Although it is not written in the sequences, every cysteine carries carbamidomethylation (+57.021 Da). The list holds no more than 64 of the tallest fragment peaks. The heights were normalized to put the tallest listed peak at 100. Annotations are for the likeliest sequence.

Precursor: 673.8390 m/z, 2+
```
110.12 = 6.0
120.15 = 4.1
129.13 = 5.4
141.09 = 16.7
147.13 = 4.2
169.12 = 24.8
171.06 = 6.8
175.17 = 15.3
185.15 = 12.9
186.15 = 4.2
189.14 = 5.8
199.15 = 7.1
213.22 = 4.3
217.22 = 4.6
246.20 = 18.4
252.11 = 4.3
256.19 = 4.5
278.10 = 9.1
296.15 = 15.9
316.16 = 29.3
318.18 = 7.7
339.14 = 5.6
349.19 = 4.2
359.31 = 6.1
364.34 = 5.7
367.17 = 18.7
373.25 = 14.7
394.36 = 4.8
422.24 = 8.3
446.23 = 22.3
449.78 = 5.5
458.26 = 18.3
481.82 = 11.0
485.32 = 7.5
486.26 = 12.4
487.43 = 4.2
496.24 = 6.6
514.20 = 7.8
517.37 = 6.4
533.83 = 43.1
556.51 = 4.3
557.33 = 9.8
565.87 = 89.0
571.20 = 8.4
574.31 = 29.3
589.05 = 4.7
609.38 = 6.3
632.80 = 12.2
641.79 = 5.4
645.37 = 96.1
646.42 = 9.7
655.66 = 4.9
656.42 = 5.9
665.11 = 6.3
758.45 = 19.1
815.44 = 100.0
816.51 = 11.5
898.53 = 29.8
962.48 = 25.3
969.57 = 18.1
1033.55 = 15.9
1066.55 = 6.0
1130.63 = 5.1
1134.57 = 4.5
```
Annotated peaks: y1 at 175.17 | y2 at 246.20 | y3 at 359.31 | y4 at 446.23 | y5 at 574.31 | y6 at 645.37 | y7 at 758.45 | y8 at 815.44 | y9 at 962.48 | y9++ at 481.82 | y10 at 1033.55 | y10++ at 517.37 | y11 at 1130.63 | y11++ at 565.87 | y12++ at 609.38 | b2 at 217.22 | y5-NH3 at 557.33 | b2-H2O at 199.15 | b3-H2O at 296.15 | b4-H2O at 367.17 | b5-H2O at 514.20 | b6-H2O at 571.20 | a2 at 189.14 | y6 M+1 at 646.42 | y8 M+1 at 816.51
Suggested sequence: ESPAM(+15.99)GIAQSIAR (firm)
Calculated monoisotopic mass: 1345.6660 Da | Error: -1.9 ppm | Matched intensity: 59% | Bond coverage: 12 of 12 | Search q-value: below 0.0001

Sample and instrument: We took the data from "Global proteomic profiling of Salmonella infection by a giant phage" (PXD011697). Conditions of this sample: organism: Salmonella enterica serovar Typhimurium; material: cells; medium: M9CA medium with glucose. Cleaved with trypsin. Mass spectrometer used: Orbitrap Fusion Lumos. Fragment m/z values are accurate only to about 0.5.